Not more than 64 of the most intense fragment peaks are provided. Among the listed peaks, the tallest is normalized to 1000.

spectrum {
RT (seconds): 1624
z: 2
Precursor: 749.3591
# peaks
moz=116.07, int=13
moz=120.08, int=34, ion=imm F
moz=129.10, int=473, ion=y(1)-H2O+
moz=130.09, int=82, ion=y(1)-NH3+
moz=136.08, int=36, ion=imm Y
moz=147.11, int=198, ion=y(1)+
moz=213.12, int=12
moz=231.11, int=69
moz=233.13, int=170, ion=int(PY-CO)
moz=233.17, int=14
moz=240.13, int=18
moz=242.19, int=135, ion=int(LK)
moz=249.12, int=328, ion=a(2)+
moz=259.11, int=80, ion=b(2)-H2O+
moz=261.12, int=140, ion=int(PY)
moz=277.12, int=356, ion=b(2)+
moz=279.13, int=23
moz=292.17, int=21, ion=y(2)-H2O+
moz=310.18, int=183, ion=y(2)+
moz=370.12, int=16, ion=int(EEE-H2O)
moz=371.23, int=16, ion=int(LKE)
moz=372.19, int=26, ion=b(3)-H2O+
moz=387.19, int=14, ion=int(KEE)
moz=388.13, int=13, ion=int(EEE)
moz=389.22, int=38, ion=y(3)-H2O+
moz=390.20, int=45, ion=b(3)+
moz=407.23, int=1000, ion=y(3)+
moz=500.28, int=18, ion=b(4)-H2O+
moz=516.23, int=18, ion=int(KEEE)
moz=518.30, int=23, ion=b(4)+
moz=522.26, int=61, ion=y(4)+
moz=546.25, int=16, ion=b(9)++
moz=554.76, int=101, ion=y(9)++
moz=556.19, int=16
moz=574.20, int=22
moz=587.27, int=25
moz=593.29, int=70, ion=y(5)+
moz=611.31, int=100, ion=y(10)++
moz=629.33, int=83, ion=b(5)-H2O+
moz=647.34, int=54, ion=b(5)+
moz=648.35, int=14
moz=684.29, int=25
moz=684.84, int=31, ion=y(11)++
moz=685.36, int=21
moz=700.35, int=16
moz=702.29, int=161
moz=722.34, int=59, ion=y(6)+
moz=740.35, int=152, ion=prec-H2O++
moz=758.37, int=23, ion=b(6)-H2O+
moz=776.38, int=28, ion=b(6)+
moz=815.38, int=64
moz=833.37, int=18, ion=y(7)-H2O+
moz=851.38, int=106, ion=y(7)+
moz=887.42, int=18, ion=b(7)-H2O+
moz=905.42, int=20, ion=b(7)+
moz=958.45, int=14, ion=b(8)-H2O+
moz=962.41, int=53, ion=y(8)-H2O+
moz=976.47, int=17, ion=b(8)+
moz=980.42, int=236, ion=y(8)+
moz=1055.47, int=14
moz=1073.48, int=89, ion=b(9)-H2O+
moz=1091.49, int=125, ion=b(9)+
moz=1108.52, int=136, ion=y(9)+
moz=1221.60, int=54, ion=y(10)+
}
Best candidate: EFLKEEEADPYK
Probability: 0.99
Calculated monoisotopic mass: 1496.7035 Da
Precursor mass error: +0.1 ppm
Backbone bonds with an ion: 11 of 11

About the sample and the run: Recorded for this sample: run type: standard. MS2 fragmentation method: HCD. Source: synthetic peptides.